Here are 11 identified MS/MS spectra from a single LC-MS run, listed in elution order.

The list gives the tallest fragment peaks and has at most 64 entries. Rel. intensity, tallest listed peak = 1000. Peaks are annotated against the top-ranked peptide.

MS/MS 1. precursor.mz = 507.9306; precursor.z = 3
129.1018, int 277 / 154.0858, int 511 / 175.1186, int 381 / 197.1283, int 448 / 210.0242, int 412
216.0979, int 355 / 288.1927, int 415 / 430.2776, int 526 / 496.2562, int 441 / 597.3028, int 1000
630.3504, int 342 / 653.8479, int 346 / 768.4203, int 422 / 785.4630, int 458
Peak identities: y1 at 175.12, y4 at 430.28, y6 at 630.35, y9++ at 496.26, y11++ at 597.30, y12++ at 653.85, b3 at 216.10
Interpretation: GGTLTTHSHAELAAR (prob. 0.90)
Calculated mass: 1520.7696 Da
Mass error: +0.3 ppm
Protein: Condensation domain-containing protein involved in non-ribosomal peptide synthesis (RAM_31965, A0A9R0P1Z3)
Order taken from the database: G1-T3, H7-H9, A10-E11, L12-A14

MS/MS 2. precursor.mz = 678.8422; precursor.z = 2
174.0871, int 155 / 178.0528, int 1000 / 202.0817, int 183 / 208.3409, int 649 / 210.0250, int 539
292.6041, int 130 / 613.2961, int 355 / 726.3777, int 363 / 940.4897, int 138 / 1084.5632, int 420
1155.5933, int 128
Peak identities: y5 at 613.30, y6 at 726.38, y10 at 1084.56, y11 at 1155.59, b2 at 202.08, a2 at 174.09
Interpretation: NSAGSTLLSTSYR (prob. 0.90)
Calculated mass: 1355.6681 Da
Mass error: +1.3 ppm
Protein: RHS repeat-containing protein (RAM_10575, A0A9R0U7K1)
Order taken from the database: N1-S2, G4-L7, S9-R13

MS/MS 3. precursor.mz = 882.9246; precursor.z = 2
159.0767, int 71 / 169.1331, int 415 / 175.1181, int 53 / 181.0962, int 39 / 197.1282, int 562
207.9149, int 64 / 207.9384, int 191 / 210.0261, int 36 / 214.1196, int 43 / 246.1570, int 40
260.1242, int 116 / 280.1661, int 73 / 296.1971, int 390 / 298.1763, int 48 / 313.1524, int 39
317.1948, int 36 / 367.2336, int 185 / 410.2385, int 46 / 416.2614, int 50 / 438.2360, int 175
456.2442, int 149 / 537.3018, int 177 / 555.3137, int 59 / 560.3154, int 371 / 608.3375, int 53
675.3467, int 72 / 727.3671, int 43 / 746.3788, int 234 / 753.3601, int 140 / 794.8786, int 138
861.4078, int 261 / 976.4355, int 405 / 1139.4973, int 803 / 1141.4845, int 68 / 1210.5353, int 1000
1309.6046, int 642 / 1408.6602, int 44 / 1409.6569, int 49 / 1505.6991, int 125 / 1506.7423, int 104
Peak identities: y1 at 175.12, y2 at 246.16, y3 at 317.19, y4 at 416.26, y6 at 560.32, y7 at 675.35, y8 at 746.38, y9 at 861.41, y10 at 976.44, y11 at 1139.50, y12 at 1210.54, y13 at 1309.60, y14 at 1408.66, y15++ at 753.36, b2 at 159.08, b3 at 260.12, b5 at 456.24, b6 at 555.31, y16-H2O++ at 794.88, b5-H2O at 438.24, b6-H2O at 537.30, b7-H2O at 608.34, int(PV-CO) at 169.13, int(PV) at 197.13, int(TPV-H2O) at 280.17, int(PVV) at 296.20, int(TPV) at 298.18, int(PVVA) at 367.23, y14 isotope at 1409.66
Interpretation: TGTPVVAYDDADGSVAAR (prob. 0.99)
Calculated mass: 1763.8326 Da
Mass error: +1.2 ppm
Protein: Rhodanese-like protein (RAM_12295, A0A9R0U7R9)
Order taken from the database: T1-G2, G13-S14

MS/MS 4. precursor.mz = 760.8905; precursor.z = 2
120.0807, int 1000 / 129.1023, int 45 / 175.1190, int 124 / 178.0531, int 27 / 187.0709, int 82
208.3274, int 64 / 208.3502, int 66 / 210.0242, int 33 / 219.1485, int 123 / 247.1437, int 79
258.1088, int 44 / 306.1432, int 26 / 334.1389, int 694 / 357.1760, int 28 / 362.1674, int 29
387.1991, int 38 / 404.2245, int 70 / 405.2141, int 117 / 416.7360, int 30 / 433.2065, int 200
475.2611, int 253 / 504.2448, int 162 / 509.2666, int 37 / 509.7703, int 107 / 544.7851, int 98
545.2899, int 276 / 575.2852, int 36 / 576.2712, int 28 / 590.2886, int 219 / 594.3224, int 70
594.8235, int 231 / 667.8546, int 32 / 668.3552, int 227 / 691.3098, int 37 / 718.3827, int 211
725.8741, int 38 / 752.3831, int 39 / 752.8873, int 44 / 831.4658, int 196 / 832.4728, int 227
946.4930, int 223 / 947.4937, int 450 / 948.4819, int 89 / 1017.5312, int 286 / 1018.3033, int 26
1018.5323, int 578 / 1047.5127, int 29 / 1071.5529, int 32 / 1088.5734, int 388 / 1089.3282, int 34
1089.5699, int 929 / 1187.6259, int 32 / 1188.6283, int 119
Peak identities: y1 at 175.12, y4 at 404.22, y5 at 475.26, y6 at 590.29, y7 at 718.38, y8 at 831.47, y9 at 946.49, y10 at 1017.53, y10++ at 509.27, y11 at 1088.57, y11++ at 544.79, y12 at 1187.63, y12++ at 594.32, y13++ at 667.85, b2 at 187.07, b3 at 334.14, b4 at 433.21, b5 at 504.24, b6 at 575.29, y4-NH3 at 387.20, a3 at 306.14, a4 at 405.21, int(FV-CO) at 219.15, int(FV) at 247.14, int(AAD) at 258.11, int(VAAD) at 357.18, int(DFV) at 362.17, F immonium at 120.08
Interpretation: ADFVAADLKDAASAR (prob. 0.99)
Calculated mass: 1519.7631 Da
Mass error: +2.2 ppm
Protein: Short-chain dehydrogenase/reductase SDR (RAM_10280, A0A9R0NTZ2)
Order taken from the database: A1-D2, A12-A14

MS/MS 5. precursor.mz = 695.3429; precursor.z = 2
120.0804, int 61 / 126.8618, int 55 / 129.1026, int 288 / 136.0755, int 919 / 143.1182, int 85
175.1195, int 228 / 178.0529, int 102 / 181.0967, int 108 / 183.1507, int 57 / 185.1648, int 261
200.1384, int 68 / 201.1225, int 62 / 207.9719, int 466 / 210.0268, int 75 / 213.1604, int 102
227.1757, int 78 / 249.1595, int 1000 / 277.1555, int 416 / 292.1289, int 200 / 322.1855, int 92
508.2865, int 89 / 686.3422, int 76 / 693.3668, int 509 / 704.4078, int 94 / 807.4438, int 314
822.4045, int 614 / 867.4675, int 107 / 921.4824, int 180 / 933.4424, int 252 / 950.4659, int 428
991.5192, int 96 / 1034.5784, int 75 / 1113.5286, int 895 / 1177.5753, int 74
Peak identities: y1 at 175.12, y2 at 322.19, y4 at 508.29, y6 at 693.37, y7 at 822.40, y8 at 950.47, y9 at 1113.53, b2 at 277.16, y8-NH3 at 933.44, a2 at 249.16, prec-H2O++ at 686.34, int(YQ) at 292.13, F immonium at 120.08, Y immonium at 136.08
Interpretation: YIYQEGQSVFR (prob. 0.99)
Calculated mass: 1388.6725 Da
Mass error: -0.9 ppm
Protein: Beta-ketoacyl-[acyl-carrier-protein] synthase III (fabH, A0A9R0NU14)
Order taken from the database: Y1-I2, G6-Q7, S8-V9

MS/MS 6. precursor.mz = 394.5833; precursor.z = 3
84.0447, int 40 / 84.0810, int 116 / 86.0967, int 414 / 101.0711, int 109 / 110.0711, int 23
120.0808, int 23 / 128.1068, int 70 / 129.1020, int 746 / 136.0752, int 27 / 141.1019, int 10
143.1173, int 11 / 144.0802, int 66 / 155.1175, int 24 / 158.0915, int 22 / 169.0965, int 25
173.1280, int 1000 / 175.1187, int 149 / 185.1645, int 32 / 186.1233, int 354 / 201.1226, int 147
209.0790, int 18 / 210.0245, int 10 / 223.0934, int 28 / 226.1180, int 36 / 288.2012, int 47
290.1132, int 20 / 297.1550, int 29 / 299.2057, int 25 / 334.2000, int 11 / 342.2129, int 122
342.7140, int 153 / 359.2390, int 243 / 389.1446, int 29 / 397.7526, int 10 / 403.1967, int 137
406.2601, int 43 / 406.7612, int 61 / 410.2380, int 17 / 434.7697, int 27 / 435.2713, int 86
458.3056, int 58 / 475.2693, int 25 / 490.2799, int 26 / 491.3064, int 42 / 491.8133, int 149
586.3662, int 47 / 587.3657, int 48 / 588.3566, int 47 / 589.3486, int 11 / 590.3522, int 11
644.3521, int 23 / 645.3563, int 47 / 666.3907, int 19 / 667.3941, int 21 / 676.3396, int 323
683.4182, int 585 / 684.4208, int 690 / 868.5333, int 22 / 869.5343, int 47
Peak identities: y1 at 175.12, y4 at 458.31, y5 at 586.37, y6 at 683.42, y6++ at 342.21, y7++ at 406.26, y8 at 868.53, y8++ at 434.77, b2 at 201.12, y1-NH3 at 158.09, y6-NH3 at 666.39, a2 at 173.13, int(PQA) at 297.16, int(LGK) at 299.21, int(PQAL) at 410.24, Q-NH3 immonium at 84.04, K-NH3 immonium at 84.08, L/I immonium at 86.10, Q immonium at 101.07
Interpretation: TVLGKPQALVR (prob. 0.98)
Calculated mass: 1180.7292 Da
Mass error: -0.9 ppm
Protein: MaoC-like dehydratase (RAM_03010, A0A9R0NR42)
Order taken from the database: T1-V2, A8-V10

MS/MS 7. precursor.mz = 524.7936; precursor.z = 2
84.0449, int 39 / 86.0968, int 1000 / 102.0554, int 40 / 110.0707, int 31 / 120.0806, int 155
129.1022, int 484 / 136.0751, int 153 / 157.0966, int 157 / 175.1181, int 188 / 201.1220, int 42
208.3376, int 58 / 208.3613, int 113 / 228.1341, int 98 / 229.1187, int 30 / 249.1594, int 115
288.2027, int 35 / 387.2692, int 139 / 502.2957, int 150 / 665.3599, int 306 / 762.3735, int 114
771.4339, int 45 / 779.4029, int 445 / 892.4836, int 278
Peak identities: y1 at 175.12, y2 at 288.20, y3 at 387.27, y4 at 502.30, y5 at 665.36, y6 at 779.40, y7 at 892.48, b2 at 157.10, y6-NH3 at 762.37, a2 at 129.10, int(LN) at 228.13, L/I immonium at 86.10, Y immonium at 136.08
Interpretation: GVLNYDVLR (prob. 0.99)
Calculated mass: 1047.5713 Da
Mass error: +1.3 ppm
Protein: Cysteine--tRNA ligase (cysS, A0A9R0P720)
Order taken from the database: G1-V2

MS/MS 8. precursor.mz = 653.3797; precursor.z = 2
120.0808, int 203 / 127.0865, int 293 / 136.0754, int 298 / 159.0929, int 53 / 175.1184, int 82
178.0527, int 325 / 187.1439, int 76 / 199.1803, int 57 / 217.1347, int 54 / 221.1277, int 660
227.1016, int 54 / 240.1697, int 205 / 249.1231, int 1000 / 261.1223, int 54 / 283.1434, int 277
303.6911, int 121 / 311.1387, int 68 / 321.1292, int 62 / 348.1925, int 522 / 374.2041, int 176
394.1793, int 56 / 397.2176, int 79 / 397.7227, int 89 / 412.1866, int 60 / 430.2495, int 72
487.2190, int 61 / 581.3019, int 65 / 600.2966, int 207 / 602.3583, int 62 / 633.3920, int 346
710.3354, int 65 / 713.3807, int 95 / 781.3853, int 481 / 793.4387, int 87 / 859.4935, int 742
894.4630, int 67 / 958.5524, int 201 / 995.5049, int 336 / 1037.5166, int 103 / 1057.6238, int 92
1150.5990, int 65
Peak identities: y5 at 633.39, y7 at 859.49, y7++ at 430.25, y8 at 958.55, y9 at 1057.62, b2 at 249.12, b3 at 348.19, a2 at 221.13, int(PE) at 227.10, int(PY) at 261.12, int(PYI) at 374.20, int(PEPY) at 487.22, F immonium at 120.08, Y immonium at 136.08
Interpretation: TFVVPEPYIIK (prob. 0.90)
Calculated mass: 1304.7380 Da
Mass error: +5.2 ppm
Protein: Tryptophan--tRNA ligase (trpS, A0A9R0NRK9)
Order taken from the database: T1-F2, P5-E6, P7-K11

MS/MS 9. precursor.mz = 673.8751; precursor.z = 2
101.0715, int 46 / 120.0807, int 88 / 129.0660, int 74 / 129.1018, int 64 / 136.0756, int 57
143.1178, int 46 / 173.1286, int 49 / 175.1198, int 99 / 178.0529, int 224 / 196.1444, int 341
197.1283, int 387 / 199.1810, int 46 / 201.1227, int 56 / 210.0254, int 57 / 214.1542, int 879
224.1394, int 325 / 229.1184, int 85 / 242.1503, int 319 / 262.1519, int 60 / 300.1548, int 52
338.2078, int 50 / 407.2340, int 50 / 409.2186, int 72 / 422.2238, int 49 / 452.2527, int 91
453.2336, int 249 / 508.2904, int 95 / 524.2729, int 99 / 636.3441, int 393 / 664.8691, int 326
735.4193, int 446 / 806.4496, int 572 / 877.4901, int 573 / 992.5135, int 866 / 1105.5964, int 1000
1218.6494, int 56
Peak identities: y1 at 175.12, y2 at 262.15, y3 at 409.22, y4 at 508.29, y5 at 636.34, y6 at 735.42, y7 at 806.45, y8 at 877.49, y9 at 992.51, y10 at 1105.60, b2 at 242.15, b2-H2O at 224.14, b3-NH3 at 338.21, b4-H2O at 452.25, b4-NH3 at 453.23, b5-NH3 at 524.27, a1 at 101.07, a2 at 214.15, prec-H2O++ at 664.87, int(LD-CO) at 201.12, int(LD) at 229.12, int(LDA) at 300.15, F immonium at 120.08
Interpretation: QILDAAVQVFSR (prob. 0.99)
Calculated mass: 1345.7354 Da
Mass error: +0.2 ppm
Protein: TetR family transcriptional regulator (RAM_47345, A0A9R0UE85)
Order taken from the database: Q1-I2

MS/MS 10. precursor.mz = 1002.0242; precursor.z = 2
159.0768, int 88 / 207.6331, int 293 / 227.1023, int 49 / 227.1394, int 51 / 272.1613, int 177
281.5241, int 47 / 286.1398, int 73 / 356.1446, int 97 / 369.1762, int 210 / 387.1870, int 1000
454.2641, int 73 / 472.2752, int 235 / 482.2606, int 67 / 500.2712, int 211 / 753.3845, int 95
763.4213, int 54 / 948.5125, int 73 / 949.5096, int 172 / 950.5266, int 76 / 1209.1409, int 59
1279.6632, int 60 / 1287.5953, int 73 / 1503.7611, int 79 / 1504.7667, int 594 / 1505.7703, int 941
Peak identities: y9 at 948.51, y14 at 1503.76, b2 at 159.08, b3 at 272.16, b4 at 387.19, b5 at 500.27, b4-H2O at 369.18, b5-H2O at 482.26, a5 at 472.28, int(GLD) at 286.14, int(PEE) at 356.14
Interpretation: TGLDIPEESIWTSALATAK (prob. 0.90)
Calculated mass: 2002.0259 Da
Mass error: +4.0 ppm
Protein: NagD protein (RAM_43675, A0A9R0P6E5)
Order taken from the database: T1-G2, P6-I10, W11-K19

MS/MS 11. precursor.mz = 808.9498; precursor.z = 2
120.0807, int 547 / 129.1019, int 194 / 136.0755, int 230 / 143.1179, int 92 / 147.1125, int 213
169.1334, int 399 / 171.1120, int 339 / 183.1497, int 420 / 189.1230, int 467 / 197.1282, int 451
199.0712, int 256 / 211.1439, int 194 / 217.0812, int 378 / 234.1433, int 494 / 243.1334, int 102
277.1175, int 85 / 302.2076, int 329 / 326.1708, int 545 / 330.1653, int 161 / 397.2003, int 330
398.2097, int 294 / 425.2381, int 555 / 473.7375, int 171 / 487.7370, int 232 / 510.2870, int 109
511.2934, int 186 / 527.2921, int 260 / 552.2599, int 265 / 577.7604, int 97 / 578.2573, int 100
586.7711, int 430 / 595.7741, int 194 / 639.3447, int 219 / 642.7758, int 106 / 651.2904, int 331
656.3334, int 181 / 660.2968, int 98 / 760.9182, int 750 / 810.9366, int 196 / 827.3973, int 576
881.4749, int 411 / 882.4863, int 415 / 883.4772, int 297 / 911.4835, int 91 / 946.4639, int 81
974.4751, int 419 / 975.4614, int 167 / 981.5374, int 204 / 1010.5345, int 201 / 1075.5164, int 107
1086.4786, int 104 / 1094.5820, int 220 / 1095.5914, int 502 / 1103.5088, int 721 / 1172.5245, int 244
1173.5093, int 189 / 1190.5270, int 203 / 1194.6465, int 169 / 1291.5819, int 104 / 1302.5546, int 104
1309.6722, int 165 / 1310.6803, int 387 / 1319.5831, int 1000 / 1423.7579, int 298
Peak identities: y1 at 147.11, y2 at 234.14, y3 at 397.20, y4 at 510.29, b2 at 197.13, b4 at 425.24, y1-H2O at 129.10, a2 at 169.13, Y immonium at 136.08
Interpretation: VPLDVNVGDVVIYSK (prob. 0.90)
Calculated mass: 1615.8821 Da
Mass error: +1.8 ppm
Protein: Co-chaperonin GroES (groES, A0A9R0U660)
Order taken from the database: V1-P2, L3-D4, V5-V11

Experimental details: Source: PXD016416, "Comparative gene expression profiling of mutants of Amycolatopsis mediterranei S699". Biological source: Amycolatopsis mediterranei S699. Proteome profiling compares wild type Amycolatopsis mediterranei S699 with the mutant DCO#34, which produces 24-desmethylrifamycin B, at 42 h and 96 h of growth to study how rifamycin and its analog are made. A strain that does not produce the analog serves as negative control. The proteins were cleaved with trypsin. The instrument in this experiment was Q Exactive.